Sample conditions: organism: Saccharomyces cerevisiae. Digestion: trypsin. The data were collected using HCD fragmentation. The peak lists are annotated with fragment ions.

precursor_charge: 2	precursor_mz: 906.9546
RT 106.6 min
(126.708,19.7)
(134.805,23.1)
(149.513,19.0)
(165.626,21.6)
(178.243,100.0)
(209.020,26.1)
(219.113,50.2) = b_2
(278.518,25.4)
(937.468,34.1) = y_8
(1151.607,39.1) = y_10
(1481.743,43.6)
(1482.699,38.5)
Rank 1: AFISQDLTDTIDQFAK
Reliability: possible